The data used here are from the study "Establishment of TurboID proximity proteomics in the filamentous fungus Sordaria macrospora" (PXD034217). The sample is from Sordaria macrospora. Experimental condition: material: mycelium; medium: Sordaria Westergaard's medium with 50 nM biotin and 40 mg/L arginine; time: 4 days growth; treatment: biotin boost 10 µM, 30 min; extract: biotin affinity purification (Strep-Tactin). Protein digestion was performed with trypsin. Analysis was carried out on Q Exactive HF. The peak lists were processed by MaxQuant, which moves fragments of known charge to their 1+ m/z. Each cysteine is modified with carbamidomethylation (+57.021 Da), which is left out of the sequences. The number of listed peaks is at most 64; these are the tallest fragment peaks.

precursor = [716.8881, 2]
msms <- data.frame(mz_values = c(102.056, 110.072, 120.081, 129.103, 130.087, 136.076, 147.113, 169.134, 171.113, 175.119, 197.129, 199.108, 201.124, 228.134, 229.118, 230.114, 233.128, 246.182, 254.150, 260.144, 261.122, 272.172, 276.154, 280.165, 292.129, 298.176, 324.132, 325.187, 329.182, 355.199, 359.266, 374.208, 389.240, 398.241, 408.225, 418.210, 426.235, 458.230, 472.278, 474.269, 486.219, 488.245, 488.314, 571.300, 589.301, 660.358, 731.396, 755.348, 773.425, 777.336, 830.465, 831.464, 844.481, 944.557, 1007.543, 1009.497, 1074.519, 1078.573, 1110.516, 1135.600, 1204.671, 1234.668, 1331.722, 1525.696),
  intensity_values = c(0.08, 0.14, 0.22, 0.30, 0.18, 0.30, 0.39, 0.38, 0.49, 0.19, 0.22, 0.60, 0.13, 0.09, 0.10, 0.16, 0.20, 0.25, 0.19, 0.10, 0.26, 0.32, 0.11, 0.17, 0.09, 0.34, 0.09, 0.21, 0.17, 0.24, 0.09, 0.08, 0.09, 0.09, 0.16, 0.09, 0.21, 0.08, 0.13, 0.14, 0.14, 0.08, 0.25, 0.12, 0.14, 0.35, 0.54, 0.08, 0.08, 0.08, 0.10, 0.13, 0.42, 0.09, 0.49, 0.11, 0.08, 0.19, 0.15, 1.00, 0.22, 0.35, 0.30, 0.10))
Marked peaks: 1135.600 -> y(11); 199.108 -> b(2); 731.396 -> y(7); 1007.543 -> y(9); 171.113 -> a(2); 844.481 -> y(8); 147.113 -> y(1); 169.134 -> internal-PV-CO; 660.358 -> y(6); 1234.668 -> y(12); 298.176 -> b(3); 136.076 -> imm(Y); 129.103 -> y(1)-H2O; 1331.722 -> y(13); 246.182 -> y(2); 488.314 -> y(4); 355.199 -> b(4); 197.129 -> internal-PV; 426.235 -> b(5); 325.187 -> internal-PVGA; 254.150 -> internal-PVG; 1078.573 -> y(10); 130.087 -> y(1)-NH3; 280.165 -> b(3)-H2O; 408.225 -> b(5)-H2O; 589.301 -> b(6); 398.241 -> a(5); 228.134 -> internal-VGA; 292.129 -> internal-GAY; 359.266 -> y(3); 773.425 -> b(8); 1074.519 -> b(11); 102.056 -> imm(E)
Likeliest peptide: TPVGAYLAGDEIVK (confidence 0.99)
Formula: C65H105N15O21
Calculated mass: 1431.7609 Da
Share of listed intensity explained: 69%
Cleavages seen: 12 of 13
Protein's organism: Sordaria macrospora
Measured neutral mass: 1431.762 Da
Peptide ends: one end was not made by the enzyme